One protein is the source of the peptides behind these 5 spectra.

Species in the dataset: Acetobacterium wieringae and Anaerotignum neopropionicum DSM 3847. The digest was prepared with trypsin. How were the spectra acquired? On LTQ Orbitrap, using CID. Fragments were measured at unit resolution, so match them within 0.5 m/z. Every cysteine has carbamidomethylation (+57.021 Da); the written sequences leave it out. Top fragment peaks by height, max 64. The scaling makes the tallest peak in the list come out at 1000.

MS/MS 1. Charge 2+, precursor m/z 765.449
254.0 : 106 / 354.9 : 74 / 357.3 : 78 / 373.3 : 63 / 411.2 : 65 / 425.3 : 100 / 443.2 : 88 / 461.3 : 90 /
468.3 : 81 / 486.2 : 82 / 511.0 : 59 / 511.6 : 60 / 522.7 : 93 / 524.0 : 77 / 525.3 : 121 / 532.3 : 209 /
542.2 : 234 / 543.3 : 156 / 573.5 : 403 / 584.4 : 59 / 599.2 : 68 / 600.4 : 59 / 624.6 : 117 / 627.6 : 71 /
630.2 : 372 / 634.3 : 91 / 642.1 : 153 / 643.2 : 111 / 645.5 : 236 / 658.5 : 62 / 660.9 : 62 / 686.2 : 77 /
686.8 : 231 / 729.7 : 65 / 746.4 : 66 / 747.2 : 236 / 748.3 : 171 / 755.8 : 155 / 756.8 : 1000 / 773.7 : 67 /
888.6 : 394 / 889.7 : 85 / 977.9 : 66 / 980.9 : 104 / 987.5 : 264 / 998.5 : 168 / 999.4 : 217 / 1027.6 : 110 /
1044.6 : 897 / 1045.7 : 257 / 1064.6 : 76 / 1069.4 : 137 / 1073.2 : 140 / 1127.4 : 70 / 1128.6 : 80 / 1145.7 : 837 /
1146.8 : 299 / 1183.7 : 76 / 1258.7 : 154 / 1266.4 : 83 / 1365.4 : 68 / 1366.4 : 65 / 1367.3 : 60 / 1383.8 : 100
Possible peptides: {"ASLITGVDKLANTVK": "very strong, 99%"}
Marked peaks:
  254.0 b3-H2O
  357.3 a4
  443.2 y4-H2O or b9^2+
  461.3 y4
  468.3 b5-H2O
  486.2 b5
  522.7 y10^2+
  525.3 b6-H2O
  532.3 y5
  573.5 y11^2+
  630.2 y12^2+
  645.5 y6
  888.6 y8
  889.7 y8 isotope
  987.5 y9
  998.5 b10
  1044.6 y10
  1045.7 y10 isotope
  1069.4 b11
  1128.6 y11-NH3
  1145.7 y11
  1146.8 y11 isotope
  1183.7 b12
  1258.7 y12
  1383.8 b14

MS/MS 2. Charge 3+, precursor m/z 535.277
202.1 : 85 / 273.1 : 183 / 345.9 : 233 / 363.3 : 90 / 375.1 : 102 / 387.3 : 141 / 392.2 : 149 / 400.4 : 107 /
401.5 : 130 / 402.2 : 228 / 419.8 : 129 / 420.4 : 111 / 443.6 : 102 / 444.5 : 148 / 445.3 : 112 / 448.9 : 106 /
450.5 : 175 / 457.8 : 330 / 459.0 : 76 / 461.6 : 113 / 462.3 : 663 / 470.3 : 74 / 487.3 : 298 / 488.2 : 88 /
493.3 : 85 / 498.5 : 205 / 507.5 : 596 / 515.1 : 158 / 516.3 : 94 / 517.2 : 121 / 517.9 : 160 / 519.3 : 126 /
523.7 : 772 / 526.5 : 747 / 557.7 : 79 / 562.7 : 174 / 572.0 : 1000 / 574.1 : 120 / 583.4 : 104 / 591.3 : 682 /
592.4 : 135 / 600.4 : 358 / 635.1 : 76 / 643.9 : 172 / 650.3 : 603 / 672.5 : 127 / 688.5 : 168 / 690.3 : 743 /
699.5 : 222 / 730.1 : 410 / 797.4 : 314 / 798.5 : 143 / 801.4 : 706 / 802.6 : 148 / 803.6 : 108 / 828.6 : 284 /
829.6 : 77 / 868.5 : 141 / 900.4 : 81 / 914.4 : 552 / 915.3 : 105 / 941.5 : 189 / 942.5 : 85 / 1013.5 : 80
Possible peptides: {"VDKEDTIIVEGSGNK": "very strong, 99%"}
Marked peaks:
  345.9 y7^2+
  392.2 b7-H2O^2+
  401.5 b7^2+
  402.2 y8^2+
  448.9 b8-H2O^2+
  457.8 b8^2+
  462.3 y5
  507.5 b9^2+
  557.7 y11-H2O^2+
  572.0 b10^2+
  591.3 y6
  592.4 y6 isotope
  600.4 b11^2+
  635.1 b12-H2O^2+
  643.9 b12^2+
  672.5 b13^2+
  690.3 y7
  801.4 b7
  914.4 b8
  915.3 b8 isotope
  1013.5 b9

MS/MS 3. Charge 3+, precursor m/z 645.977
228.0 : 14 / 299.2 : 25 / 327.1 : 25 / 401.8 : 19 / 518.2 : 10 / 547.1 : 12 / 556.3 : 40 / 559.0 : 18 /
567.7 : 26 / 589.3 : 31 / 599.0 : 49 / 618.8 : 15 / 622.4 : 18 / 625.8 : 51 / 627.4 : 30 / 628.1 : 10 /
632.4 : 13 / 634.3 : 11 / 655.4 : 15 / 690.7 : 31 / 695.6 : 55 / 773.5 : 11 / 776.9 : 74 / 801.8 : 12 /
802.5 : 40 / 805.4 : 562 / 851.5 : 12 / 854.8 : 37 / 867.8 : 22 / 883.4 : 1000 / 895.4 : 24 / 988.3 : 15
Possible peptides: {"AVGVGYDASKGEFVDM(+15.99)FK": "very strong, 99%"}
Marked peaks:
  299.2 a4
  327.1 b4
  556.3 y4
  567.7 b12^2+
  589.3 y16^3+
  695.6 y12^2+
  776.9 y13^2+
  805.4 y14^2+
  854.8 y15^2+
  883.4 y16^2+
  895.4 b17^2+

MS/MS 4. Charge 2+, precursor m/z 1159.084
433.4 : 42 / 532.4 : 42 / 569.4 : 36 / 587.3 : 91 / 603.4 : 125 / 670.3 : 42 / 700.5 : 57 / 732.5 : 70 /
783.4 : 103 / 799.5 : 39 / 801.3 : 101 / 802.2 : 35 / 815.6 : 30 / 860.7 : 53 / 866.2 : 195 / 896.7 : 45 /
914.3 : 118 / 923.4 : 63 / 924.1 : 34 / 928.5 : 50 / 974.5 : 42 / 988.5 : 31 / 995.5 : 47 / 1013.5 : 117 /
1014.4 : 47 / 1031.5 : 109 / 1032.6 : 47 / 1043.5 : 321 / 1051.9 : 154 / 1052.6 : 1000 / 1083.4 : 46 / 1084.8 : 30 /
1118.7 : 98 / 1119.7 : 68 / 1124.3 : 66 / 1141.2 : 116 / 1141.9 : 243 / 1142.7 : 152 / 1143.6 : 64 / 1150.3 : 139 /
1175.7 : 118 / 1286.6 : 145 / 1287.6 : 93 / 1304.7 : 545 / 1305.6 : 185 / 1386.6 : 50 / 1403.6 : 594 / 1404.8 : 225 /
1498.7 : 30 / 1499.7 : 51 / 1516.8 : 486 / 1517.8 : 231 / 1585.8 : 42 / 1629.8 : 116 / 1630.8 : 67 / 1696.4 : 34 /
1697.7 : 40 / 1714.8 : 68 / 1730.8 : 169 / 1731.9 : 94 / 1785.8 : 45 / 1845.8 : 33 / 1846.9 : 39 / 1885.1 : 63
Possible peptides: {"VDKEDTIIVEGSGNKEAVEER": "very strong, 99%"}
Marked peaks:
  433.4 y3
  532.4 y4
  569.4 b5-H2O
  587.3 b5
  603.4 y5
  670.3 b6-H2O
  732.5 y6
  783.4 b7-H2O
  801.3 b7
  802.2 b7 isotope
  815.6 y15^2+
  860.7 y7
  866.2 y16^2+
  896.7 b8-H2O
  914.3 b8
  923.4 y17^2+
  974.5 y8
  995.5 b9-H2O
  1013.5 b9
  1014.4 b9 isotope
  1031.5 y9
  1032.6 y9 isotope
  1051.9 y19^2+
  1118.7 y10
  1119.7 y10 isotope
  1150.3 precursor-H2O^2+
  1175.7 y11
  1286.6 b12
  1287.6 b12 isotope
  1304.7 y12
  1305.6 y12 isotope
  1386.6 y13-NH3
  1403.6 y13
  1404.8 y13 isotope
  1498.7 y14-H2O
  1499.7 y14-NH3
  1516.8 y14
  1517.8 y14 isotope
  1585.8 b15
  1629.8 y15
  1630.8 y15 isotope
  1697.7 b16-NH3
  1714.8 b16
  1730.8 y16
  1731.9 y16 isotope
  1785.8 b17
  1845.8 y17
  1846.9 y17 isotope
  1885.1 b18

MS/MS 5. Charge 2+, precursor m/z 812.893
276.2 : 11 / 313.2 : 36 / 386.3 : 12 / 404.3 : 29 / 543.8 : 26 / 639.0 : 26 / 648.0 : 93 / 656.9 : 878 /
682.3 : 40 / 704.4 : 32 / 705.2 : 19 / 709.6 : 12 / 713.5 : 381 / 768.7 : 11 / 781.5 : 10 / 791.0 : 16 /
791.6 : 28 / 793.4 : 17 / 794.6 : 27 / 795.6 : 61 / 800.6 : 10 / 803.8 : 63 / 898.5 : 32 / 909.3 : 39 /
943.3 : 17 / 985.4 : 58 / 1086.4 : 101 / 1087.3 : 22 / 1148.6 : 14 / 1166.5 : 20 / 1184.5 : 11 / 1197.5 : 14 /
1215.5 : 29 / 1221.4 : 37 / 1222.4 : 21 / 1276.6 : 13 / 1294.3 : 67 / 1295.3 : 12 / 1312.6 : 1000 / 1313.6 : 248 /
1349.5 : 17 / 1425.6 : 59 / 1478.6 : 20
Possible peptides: {"AQIPETSSEYDKEK": "very strong, 99%"}
Marked peaks:
  313.2 b3
  404.3 y3
  543.8 y9^2+
  648.0 y11-H2O^2+
  656.9 y11^2+
  682.3 y5
  704.4 y12-H2O^2+
  713.5 y12^2+
  803.8 precursor-H2O^2+
  898.5 y7
  985.4 y8
  1086.4 y9
  1087.3 y9 isotope
  1197.5 y10-H2O
  1215.5 y10
  1221.4 b11
  1222.4 b11 isotope
  1312.6 y11
  1313.6 y11 isotope
  1425.6 y12
  1478.6 b13

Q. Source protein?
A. Chaperonin GroEL (groL, A0A1F2PEH1, Acetobacterium wieringae).

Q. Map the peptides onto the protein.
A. ASLITGVDKLANTVK (13-27), VDKEDTIIVEGSGNK (323-337), VDKEDTIIVEGSGNKEAVEER (323-343), AQIPETSSEYDKEK (349-362), AVGVGYDASKGEFVDMFK (472-489).

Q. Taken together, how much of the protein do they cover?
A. 68 out of 543 residues (13%).